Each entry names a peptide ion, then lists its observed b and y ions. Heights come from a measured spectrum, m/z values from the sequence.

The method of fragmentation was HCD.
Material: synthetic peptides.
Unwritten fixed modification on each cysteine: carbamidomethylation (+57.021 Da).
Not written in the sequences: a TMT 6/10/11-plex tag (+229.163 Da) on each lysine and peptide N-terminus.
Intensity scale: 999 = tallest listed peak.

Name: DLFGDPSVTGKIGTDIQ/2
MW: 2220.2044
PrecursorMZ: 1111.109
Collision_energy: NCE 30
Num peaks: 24
147.076 20 y1
260.160 10 y2
345.197 270 b1
458.281 110 b2
605.350 120 b3
646.341 10 y6
662.371 40 b4
722.914 10 y12²⁺
777.398 999 b5
788.443 130 b11²⁺
844.985 180 b12²⁺
873.496 40 b13²⁺
924.019 50 b14²⁺
961.483 30 b7
981.533 619 b15²⁺
1003.599 20 y7
1038.075 260 b16²⁺
1161.668 80 y9
1260.736 10 y10
1444.821 440 y12
1559.848 10 y13
1616.869 30 y14
1763.938 10 y15
1877.022 30 y16

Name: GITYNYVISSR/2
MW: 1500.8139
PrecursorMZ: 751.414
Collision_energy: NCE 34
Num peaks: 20
175.119 939 y1
262.151 160 y2
287.192 629 b1
349.183 220 y3
400.276 699 b2
462.267 200 y4
501.323 450 b3
561.336 130 y5
664.387 320 b4
724.399 180 y6
778.430 999 b5
838.442 190 y7
941.493 779 b6
1001.505 250 y8
1040.561 639 b7
1102.553 500 y9
1153.646 270 b8
1215.637 120 y10
1240.677 50 b9
1327.710 160 b10

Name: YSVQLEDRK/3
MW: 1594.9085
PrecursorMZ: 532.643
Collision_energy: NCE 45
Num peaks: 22
266.692 480 y2²⁺
324.206 280 y3²⁺
376.276 559 y1
388.727 10 y4²⁺
393.234 430 b1
445.269 30 y5²⁺
480.266 999 b2
509.298 30 y6²⁺
532.377 110 y2
558.832 40 y7²⁺
579.334 669 b3
602.348 130 y8²⁺
647.404 50 y3
707.393 639 b4
776.446 60 y4
820.477 120 b5
889.530 60 y5
949.519 60 b6
1017.589 50 y6
1064.546 120 b7
1116.657 20 y7
1203.689 70 y8

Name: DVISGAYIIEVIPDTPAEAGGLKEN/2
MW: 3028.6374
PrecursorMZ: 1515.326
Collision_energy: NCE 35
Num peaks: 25
345.197 270 b1
444.266 340 b2
557.350 509 b3
619.361 200 y3
644.382 250 b4
701.403 180 b5
732.445 50 y4
772.440 649 b6
789.467 100 y5
846.488 250 y6
917.525 290 y7
935.504 999 b7
1046.568 90 y8
1048.588 909 b8
1161.672 559 b9
1214.658 390 y10
1290.714 809 b10
1315.706 390 y11
1384.778 40 b23²⁺
1389.783 759 b11
1502.867 480 b12
1527.785 939 y13
1640.869 190 y14
1714.946 50 b14
1868.980 40 y16

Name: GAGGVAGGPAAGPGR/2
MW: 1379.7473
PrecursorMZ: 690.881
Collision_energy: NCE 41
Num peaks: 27
175.119 300 y1
232.140 20 y2
287.192 360 b1
329.193 180 y3
358.229 240 b2
370.196 50 y9²⁺
386.215 280 y4
415.250 160 b3
457.252 170 y5
472.272 480 b4
528.289 30 y6
571.340 509 b5
625.342 150 y7
642.377 350 b6
682.363 150 y8
699.399 310 b7
739.385 250 y9
756.420 999 b8
810.422 310 y10
853.473 50 b9
909.490 80 y11
924.510 310 b10
966.512 130 y12
995.547 190 b11
1023.533 250 y13
1052.569 140 b12
1094.570 140 y14